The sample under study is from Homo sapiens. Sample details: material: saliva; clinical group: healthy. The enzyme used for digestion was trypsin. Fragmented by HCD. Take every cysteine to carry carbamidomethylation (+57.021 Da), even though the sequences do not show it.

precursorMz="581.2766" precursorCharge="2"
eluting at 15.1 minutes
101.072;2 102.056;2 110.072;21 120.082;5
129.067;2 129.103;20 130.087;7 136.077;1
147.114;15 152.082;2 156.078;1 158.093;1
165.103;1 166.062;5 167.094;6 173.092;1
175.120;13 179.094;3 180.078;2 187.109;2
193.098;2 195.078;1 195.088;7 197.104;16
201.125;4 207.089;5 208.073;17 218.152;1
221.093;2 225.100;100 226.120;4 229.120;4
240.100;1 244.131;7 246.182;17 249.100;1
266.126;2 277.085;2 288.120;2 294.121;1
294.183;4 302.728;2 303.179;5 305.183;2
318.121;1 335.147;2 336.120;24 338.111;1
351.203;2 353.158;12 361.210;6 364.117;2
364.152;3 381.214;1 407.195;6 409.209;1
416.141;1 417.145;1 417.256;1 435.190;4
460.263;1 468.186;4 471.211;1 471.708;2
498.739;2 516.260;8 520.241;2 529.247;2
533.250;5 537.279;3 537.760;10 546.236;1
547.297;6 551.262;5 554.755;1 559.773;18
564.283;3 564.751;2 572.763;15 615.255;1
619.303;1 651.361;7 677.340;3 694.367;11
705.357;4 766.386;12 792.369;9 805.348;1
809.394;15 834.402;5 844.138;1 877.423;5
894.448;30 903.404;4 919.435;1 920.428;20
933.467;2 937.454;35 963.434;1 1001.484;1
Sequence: SHQDFSRQ(+0.98)R (confidence 0.80); SHQDFSR(+0.98)QR (confidence 0.20)
Same sequence; the site is what is uncertain.
Taxon: Homo sapiens
Observed mass: 1160.539 Da
Peaks accounted for (best match): 225.100 [b2]; 937.454 [y7]; 110.072 [immonium H]; 920.428 [y7-17]; 197.104 [a2]; 809.394 [y6]; 572.763 [precursor-17(2+)]; 175.120 [y1]; 353.158 [b3]; 694.367 [y5]; 537.760 [y8(2+)]; 792.369 [y6-17]; 547.297 [y4]; 120.082 [immonium F]; 207.089 [b2-18]; 468.186 [b4]; 677.340 [y5-17]; 529.247 [y8-17(2+)]; 335.147 [b3-18]; 266.126 [internal HQ]; 101.072 [immonium Q]; 919.435 [y7-18]; 615.255 [b5]; 158.093 [y1-17]; 460.263 [y3]